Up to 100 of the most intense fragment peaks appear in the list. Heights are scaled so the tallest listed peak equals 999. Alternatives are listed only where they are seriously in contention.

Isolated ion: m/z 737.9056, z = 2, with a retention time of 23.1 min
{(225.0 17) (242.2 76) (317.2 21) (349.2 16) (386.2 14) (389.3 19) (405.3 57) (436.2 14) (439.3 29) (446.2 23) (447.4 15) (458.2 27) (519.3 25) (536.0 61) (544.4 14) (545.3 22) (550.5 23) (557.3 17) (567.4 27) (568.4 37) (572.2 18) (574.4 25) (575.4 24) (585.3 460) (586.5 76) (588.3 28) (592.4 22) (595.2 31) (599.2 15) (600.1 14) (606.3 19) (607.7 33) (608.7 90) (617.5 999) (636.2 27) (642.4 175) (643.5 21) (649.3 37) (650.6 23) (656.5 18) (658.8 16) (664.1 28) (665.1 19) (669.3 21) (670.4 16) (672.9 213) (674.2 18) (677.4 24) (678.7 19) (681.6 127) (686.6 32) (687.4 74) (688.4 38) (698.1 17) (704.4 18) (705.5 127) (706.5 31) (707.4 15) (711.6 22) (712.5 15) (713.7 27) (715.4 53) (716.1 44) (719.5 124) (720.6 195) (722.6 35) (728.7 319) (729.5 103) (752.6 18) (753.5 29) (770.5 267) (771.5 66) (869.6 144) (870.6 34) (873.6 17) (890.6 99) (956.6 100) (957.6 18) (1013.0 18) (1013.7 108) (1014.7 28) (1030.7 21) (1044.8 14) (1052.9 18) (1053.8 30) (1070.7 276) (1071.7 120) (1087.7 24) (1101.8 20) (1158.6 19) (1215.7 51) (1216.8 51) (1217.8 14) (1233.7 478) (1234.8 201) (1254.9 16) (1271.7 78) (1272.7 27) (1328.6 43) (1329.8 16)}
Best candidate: none found

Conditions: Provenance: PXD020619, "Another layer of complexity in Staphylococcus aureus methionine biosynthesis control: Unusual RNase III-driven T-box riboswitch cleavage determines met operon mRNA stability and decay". The sample is from Staphylococcus aureus subsp. aureus str. Newman. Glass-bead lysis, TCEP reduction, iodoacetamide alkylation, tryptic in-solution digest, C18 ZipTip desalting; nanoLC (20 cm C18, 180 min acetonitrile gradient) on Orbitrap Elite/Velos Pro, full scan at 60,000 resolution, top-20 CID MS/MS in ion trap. Conditions of this sample: strain: Newman; material: cells; medium: chemically defined medium without methionine; treatment: methionine addition after methionine deprivation; dose: 10 mM methionine; time: 60 min after methionine addition; method: Orbitrap Elite, label-free. Protein digestion was performed with trypsin. The technique used to fragment the peptides was CID. The fragment scans are low resolution (about ±0.5 m/z).